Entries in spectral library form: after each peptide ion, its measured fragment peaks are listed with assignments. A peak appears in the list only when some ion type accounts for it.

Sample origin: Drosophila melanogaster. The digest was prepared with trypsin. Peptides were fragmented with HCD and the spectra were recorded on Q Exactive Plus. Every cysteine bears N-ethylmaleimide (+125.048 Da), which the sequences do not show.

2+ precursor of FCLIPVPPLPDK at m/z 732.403
120.081 34 imm(F)
129.103 11 y1-H2O
147.113 3 y1
169.134 5 internal-PV-CO
183.150 4 internal-IP-CO
197.129 11 internal-PV
199.181 11 internal-LI-CO
211.144 4 internal-IP
227.176 5 internal-LI
308.197 10 internal-PPL
310.213 7 internal-IPV
342.148 6 internal-CL
348.138 18 a2
359.193 9 y3
376.133 82 b2
455.233 4 internal-CLI
489.217 79 b3
504.318 7 internal-PVPPL
520.277 4 internal-PPLPD
574.307 8 a4
602.301 4 b4
648.374 6 y6-H2O
666.383 80 y6
862.504 100 y8
975.589 11 y9
1088.673 8 y10
Probability: 0.99

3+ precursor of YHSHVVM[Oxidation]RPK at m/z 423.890
110.072 60 imm(H)
129.103 100 y1-H2O
136.076 82 imm(Y)
147.113 18 y1
263.114 11 b4(2+)
301.130 31 b2
369.535 25 y9(3+)
369.869 25 y9(3+) 13C
402.557 35 p-CH4SO(3+)
453.270 17 y8-CH4SO(2+)
483.304 21 y4-CH4SO
485.269 35 y8(2+)
521.799 16 y9-CH4SO(2+)
525.222 30 b4
547.303 20 y4
553.799 21 y9(2+)
582.375 26 y5-CH4SO
646.372 26 y5
Probability: 0.99

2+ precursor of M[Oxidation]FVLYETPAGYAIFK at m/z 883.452
129.102 1 y1-H2O
136.076 4 imm(Y)
147.113 2 y1
185.165 1 internal-VL-CO
213.160 2 internal-VL
231.113 5 b2-CH4SO
267.116 24 a2
277.155 1 y2-NH3
294.182 8 y2
295.111 50 b2
330.181 11 b3-CH4SO
360.228 2 internal-FVL
366.185 7 a3
376.169 4 b3-H2O
394.180 100 b3
407.266 3 y3
443.266 5 b4-CH4SO
460.219 3 internal-PAGYA
478.303 6 y4
479.269 3 a4
507.265 16 b4
573.304 3 internal-PAGYAI
606.328 3 b5-CH4SO
641.366 2 y5
642.331 3 a5
670.328 4 b5
698.388 4 y6
735.371 1 b6-CH4SO
769.423 1 y7
771.375 1 a6
799.371 3 b6
866.478 37 y8
900.414 2 b7
967.528 23 y9
1078.561 4 y10-H2O
1096.568 29 y10
1241.620 3 y11-H2O
1259.632 45 y11
1354.708 2 y12-H2O
1372.717 46 y12
1471.785 12 y13
Probability: 0.99

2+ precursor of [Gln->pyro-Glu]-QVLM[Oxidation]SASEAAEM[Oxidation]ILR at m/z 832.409
175.119 38 y1
217.064 10 internal-M[Oxidation]S-H2O
235.075 17 internal-M[Oxidation]S
261.127 13 internal-LM[Oxidation]
288.203 25 y2
296.197 7 a3
306.112 7 internal-M[Oxidation]SA
324.192 74 b3
330.148 8 internal-LM[Oxidation]S-H2O
348.159 8 internal-LM[Oxidation]S
401.287 13 y3
471.228 97 b4
540.249 43 b5-H2O
548.323 20 y4
558.260 20 b5
611.287 45 b6-H2O
629.296 11 b6
661.808 9 y12-H2O(2+)
670.814 7 y12(2+)
677.366 29 y5
684.405 10 y6-CH4SO
698.319 8 b7-H2O
716.328 6 b7
718.350 7 y13-H2O(2+)
748.403 45 y6
755.442 13 y7-CH4SO
819.440 46 y7
884.484 10 y8-CH4SO
916.408 6 b9
948.483 37 y8
971.517 33 y9-CH4SO
1017.504 8 y9-H2O
1035.514 100 y9
1042.553 10 y10-CH4SO
1106.551 32 y10
1129.586 18 y11-CH4SO
1175.575 13 y11-H2O
1193.583 65 y11
Probability: 0.99

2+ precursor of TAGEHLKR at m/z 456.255
74.061 10 a1
84.045 10 imm(E-H2O)
84.082 22 imm(K-NH3)
86.097 13 imm(L/I)
110.072 36 imm(H)
112.088 7 imm(R-NH3)
129.066 6 internal-AG
145.097 74 a2
173.092 46 b2
175.119 53 y1
187.072 13 internal-GE
230.114 9 b3
277.182 20 y4(2+)
303.214 16 y2
341.703 7 y5(2+)
359.155 6 b4
370.215 100 y6(2+)
405.733 65 y7(2+)
416.299 17 y3
447.253 38 p-H2O(2+)
447.743 49 p-NH3(2+)
496.216 9 b5
553.355 29 y4
609.301 11 b6
739.423 49 y6
Probability: 0.90